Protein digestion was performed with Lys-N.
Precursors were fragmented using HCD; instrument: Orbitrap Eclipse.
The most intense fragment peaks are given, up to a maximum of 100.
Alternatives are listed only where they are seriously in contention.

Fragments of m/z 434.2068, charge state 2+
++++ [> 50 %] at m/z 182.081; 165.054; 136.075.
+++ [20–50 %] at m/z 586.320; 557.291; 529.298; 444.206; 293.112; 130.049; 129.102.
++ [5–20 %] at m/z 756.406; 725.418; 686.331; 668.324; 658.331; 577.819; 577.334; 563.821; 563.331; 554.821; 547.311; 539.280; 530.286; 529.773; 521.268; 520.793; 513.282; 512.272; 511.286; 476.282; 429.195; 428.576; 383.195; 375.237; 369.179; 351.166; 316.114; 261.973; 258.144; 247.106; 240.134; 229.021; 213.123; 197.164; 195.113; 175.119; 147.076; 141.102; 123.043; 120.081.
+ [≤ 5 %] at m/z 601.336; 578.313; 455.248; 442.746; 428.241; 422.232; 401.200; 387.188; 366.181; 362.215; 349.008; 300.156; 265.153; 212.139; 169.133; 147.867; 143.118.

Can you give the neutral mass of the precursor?
866.399 Da, calculated as (m/z − 1.00728) × 2.

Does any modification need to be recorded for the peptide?
The answer is no.

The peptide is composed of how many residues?
Length: 7 residues.

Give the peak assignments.
y1 (182.081), imm Y (136.075), b5 (557.291), y2-18 (293.112), a5 (529.298), b4 (444.206), b6 (686.331), b2-18 (240.134), b2 (258.144), b3-18 (369.179), b6-18 (668.324), internal EEGI (429.195), internal EEG (316.114), b5-18 (539.280), internal EGI (300.156), b3 (387.188)

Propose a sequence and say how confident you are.
KEEGIEY
ID confidence: near certain

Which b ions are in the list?
b2, b3, b4, b5 and b6.

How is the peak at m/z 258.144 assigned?
What appears at m/z 258.144 is b2, namely the first 2 residues (KE), charge 1+.

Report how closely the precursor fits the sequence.
The m/z calculates to 434.2084, so the error is -3.6 ppm.

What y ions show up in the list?
y1.